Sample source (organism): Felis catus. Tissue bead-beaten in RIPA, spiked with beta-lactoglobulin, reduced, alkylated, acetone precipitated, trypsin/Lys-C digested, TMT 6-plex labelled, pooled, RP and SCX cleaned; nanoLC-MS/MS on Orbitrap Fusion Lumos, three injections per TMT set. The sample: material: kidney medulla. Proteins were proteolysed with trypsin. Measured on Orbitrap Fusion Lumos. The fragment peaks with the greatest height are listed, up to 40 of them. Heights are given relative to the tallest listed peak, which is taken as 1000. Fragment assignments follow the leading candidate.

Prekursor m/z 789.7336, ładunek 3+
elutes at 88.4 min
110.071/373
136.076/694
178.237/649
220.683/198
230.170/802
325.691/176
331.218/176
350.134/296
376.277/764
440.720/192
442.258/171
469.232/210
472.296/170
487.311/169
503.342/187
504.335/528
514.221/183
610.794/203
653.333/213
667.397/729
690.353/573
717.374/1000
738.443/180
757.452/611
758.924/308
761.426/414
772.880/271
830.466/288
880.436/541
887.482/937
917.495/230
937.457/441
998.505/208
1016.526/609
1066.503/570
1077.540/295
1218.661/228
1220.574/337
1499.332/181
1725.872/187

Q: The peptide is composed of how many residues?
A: Peptide length = 17 residues.

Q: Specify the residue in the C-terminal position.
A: Lysine, K.

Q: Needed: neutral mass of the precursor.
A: In daltons, 2366.179, from (m/z − 1.00728) × 3.

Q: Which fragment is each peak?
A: imm Y (136.076), cleaved tag (230.170), y3-NH3^2 (325.691), YGE internal (350.134), y1 (376.277), y2-NH3 (487.311), y2 (504.335), y3 (667.397), b5 (717.374), y4 (830.466), b6 (880.436), y5 (887.482), b7 (937.457), y6 (1016.526), b8 (1066.503), b10-H2O (1220.574)

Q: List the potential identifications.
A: [TMT6plex]-NTSGQYGEATLEGYYQK[TMT6plex] (0.98)

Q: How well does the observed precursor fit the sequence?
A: Using the theoretical m/z of 789.7338, one obtains an error of -0.3 ppm.

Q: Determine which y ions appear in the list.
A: y1, y2, y3, y4, y5 and y6.